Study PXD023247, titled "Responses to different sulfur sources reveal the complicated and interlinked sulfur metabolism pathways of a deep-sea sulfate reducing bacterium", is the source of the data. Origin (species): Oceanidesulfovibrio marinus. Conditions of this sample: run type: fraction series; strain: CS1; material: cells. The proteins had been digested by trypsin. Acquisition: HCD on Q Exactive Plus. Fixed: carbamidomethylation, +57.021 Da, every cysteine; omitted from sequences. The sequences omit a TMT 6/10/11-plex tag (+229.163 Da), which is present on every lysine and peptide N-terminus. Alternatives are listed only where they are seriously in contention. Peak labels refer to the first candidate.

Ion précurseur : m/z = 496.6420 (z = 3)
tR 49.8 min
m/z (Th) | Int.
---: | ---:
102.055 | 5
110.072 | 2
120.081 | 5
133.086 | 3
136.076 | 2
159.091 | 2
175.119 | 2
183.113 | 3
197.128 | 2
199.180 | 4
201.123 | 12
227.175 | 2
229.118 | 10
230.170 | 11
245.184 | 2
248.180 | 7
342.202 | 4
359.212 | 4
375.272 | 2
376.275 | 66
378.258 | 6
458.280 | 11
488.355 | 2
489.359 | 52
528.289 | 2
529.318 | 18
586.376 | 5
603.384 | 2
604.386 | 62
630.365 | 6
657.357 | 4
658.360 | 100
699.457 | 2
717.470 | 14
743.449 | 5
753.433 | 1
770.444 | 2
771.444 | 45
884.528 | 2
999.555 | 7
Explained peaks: 102.055 is imm E; 199.180 is int(IL-CO); 201.123 is int(LD-CO); 227.175 is int(IL); 229.118 is int(LD); 230.170 is whole tag; 245.184 is y2^2; 342.202 is int(ILD); 359.212 is b1; 376.275 is y1; 458.280 is b2; 489.359 is y2; 529.318 is b3; 586.376 is y3-H2O; 604.386 is y3; 630.365 is a4; 658.360 is b4; 699.457 is y4-H2O; 717.470 is y4; 743.449 is a5; 753.433 is b5-H2O; 771.444 is b5; 884.528 is b6; 999.555 is b7
Possible peptides: {"EVAEILDLK": 0.99}
PTMs: only the fixed ones
Chemical formula: C62[13C]8H120N12[15N]2O20
Calculated monoisotopic mass: 1486.9012 Da
Mass error: +2.0 ppm
Bond coverage: 8 of 8
From protein: ABC transporter ATP-binding protein (DQK91_16810, A0A6P1ZE91)
Protein positions: 122-130
Taxon: Oceanidesulfovibrio marinus